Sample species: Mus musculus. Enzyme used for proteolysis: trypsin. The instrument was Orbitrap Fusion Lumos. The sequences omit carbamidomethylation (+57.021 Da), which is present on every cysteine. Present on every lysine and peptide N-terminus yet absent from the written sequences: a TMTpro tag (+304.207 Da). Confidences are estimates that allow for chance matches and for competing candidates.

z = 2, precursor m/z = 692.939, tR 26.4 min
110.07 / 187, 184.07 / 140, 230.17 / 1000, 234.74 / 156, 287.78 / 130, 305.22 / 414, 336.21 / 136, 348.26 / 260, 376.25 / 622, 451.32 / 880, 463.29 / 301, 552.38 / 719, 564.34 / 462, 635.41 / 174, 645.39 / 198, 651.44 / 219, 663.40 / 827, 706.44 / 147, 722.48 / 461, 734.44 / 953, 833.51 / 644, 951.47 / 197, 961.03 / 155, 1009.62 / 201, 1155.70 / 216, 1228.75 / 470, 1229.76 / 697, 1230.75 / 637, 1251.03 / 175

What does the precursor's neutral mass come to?
1383.863 Da, the result of (m/z minus 1.00728) times 2.

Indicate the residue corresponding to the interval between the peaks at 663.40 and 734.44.
The difference is 71.04, which corresponds to alanine (A), residue mass 71.04.

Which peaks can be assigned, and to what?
{"451.32": "y1", "651.44": "y3", "722.48": "y4", "1009.62": "y7", "376.25": "b1", "463.29": "b2", "564.34": "b3", "663.40": "b4", "734.44": "b5", "833.51": "b6", "645.39": "b4-H2O", "348.26": "a1", "305.22": "intact tag"}

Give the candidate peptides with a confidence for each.
ASTVAVTK
Est. probability: 99%

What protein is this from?
Golgin subfamily A member 3 (Golga3, P55937), residues 201 to 208.

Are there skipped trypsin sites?
Count: 0.

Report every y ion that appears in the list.
y1, y3, y4 and y7.

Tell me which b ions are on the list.
b1, b2, b3, b4, b5 and b6.